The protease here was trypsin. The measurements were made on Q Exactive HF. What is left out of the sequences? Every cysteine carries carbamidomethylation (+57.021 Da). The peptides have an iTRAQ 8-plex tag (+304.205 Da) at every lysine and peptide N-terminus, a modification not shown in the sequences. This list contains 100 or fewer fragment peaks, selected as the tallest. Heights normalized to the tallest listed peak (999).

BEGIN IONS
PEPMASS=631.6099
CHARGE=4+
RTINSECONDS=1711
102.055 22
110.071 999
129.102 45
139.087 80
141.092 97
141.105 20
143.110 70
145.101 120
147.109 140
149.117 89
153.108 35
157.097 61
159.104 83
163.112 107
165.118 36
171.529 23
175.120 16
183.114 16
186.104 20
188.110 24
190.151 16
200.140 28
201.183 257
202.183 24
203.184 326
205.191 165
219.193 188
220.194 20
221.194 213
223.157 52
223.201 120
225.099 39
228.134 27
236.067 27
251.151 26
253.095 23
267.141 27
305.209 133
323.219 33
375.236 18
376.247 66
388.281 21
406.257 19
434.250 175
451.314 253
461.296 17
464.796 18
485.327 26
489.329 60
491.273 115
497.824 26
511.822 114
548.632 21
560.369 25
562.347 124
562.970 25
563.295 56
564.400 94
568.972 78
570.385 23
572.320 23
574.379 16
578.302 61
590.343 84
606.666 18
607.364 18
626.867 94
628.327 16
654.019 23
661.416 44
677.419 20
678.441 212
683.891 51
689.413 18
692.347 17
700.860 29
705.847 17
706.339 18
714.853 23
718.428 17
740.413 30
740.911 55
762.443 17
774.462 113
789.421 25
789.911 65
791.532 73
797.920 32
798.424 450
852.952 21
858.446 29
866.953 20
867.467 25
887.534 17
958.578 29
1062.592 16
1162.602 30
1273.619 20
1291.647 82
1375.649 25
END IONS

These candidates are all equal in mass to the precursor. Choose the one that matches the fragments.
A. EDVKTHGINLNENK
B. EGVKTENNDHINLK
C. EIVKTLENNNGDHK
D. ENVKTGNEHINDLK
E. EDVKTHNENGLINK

B, i.e. EGVKTENNDHINLK.

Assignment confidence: 99%
Matched peaks:
102.055 → immonium E
110.071 → immonium H
129.102 → GV-CO internal
157.097 → GV internal
200.140 → IN-CO internal
228.134 → IN internal
251.151 → HI internal
305.209 → intact tag
406.257 → a1
434.250 → b1
451.314 → y1
464.796 → y5 2+
491.273 → b2
511.822 → b4 2+
562.347 → b5 2+
564.400 → y2
578.302 → b10 3+
590.343 → b3
626.867 → b6 2+
654.019 → b12 3+
661.416 → y3-NH3
678.441 → y3
683.891 → b7 2+
740.911 → b8 2+
789.421 → b9-H2O 2+
789.911 → b9-NH3 2+
791.532 → y4
798.424 → b9 2+
858.446 → b10-NH3 2+
866.953 → b10 2+